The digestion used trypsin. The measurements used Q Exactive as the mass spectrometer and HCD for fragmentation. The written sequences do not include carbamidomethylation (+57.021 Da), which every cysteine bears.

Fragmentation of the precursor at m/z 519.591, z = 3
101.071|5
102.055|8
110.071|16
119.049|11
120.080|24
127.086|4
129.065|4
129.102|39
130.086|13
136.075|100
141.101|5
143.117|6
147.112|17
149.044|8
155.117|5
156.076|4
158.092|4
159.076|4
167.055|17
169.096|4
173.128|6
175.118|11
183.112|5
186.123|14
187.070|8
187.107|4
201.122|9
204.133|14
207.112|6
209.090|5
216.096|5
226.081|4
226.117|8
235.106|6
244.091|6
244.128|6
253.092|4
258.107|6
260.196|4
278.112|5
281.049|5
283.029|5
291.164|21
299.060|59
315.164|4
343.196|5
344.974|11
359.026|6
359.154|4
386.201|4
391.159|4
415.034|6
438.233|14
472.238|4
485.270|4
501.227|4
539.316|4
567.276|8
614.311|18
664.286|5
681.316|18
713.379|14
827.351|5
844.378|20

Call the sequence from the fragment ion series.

Precursor: m/z 519.591; charge: 3+; neutral mass: 1555.751 Da.

y-ion series, C-terminus onward, starting at 19.018 (water plus a proton):
y1 147.112: +128.094 = K
y2 204.133: +57.021 = G
y3 291.164: +87.031 = S
y4 438.233: +147.069 = F
y5 567.276: +129.043 = E
y6 681.316: +114.040 = N
y7 844.378: +163.062 = Y
From the final y ion to the full peptide (MH+): 712.38 = a stretch that the mass alone does not identify

b series from the N-terminal end, starting value H+ (1.007):
b 472.238: +471.231 = a stretch that the mass alone does not identify
b 614.311: +142.073 = a mass that would fit A + A
b 713.379: +99.068 = V

The steps fix [gap 471.231][gap 142.073]VYNEFSGK, where a mass stands for residues that they leave open.

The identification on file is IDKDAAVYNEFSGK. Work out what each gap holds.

- IDKD: calculated 471.233, observed 471.231
- AA: calculated 142.074, observed 142.073
Peptide mass: 1555.752 Da (calculated).

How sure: 0.99
Annotation:
| m/z | ion |
|---|---|
| 147.112 | y1 |
| 204.133 | y2 |
| 291.164 | y3 |
| 438.233 | y4 |
| 567.276 | y5 |
| 681.316 | y6 |
| 844.378 | y7 |
| 472.238 | b4 |
| 614.311 | b6 |
| 713.379 | b7 |
| 129.102 | y1-18 |
| 130.086 | y1-17 |
| 186.123 | y2-18 |
| 187.107 | y2-17 |
| 664.286 | y6-17 |
| 827.351 | y7-17 |
| 201.122 | a2 |
| 159.076 | DA-28 internal |
| 187.070 | DA internal |
| 207.112 | FS-28 internal |
| 216.096 | NE-28 internal |
| 226.081 | NE-18 internal |
| 235.106 | FS internal |
| 244.091 | NE internal |
| 244.128 | DK internal |
| 258.107 | DAA internal |
| 278.112 | YN internal |
| 315.164 | KDA internal |
| 359.154 | DKD internal |
| 386.201 | KDAA internal |
| 391.159 | NEF internal |
| 102.055 | immonium E |
| 120.080 | immonium F |
| 136.075 | immonium Y |